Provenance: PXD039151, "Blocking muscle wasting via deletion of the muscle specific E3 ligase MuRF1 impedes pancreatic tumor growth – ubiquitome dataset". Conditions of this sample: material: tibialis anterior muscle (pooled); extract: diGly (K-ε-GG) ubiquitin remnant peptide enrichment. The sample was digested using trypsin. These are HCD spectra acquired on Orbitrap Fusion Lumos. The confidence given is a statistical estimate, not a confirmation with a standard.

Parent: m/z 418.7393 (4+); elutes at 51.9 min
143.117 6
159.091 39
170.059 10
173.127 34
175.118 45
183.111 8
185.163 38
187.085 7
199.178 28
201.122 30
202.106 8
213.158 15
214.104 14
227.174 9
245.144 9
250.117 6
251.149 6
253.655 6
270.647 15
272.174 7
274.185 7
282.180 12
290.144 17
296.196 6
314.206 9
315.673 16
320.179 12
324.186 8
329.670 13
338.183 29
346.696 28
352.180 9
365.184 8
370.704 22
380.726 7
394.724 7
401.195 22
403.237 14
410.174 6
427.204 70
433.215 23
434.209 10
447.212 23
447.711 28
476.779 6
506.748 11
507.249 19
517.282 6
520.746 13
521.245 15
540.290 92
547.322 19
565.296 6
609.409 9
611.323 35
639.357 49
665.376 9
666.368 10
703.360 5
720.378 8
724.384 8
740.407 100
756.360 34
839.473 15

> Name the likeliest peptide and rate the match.
KKNYWLVTVLHDR
Confidence: very high

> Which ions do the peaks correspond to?
175.118 = y1 | 290.144 = y2 | 427.204 = y3 | 214.104 = y3++ | 540.290 = y4 | 270.647 = y4++ | 639.357 = y5 | 320.179 = y5++ | 740.407 = y6 | 370.704 = y6++ | 839.473 = y7 | 476.779 = y8++ | 720.378 = b5 | 410.174 = y3-NH3 | 517.282 = b4-NH3 | 703.360 = b5-NH3 | 352.180 = b5-NH3++ | 173.127 = int VT-CO | 183.111 = int VT-H2O | 185.163 = int LV-CO | 201.122 = int VT | 213.158 = int LV | 251.149 = int LH | 296.196 = int LVT-H2O | 314.206 = int LVT | 159.091 = immonium W

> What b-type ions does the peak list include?
b5.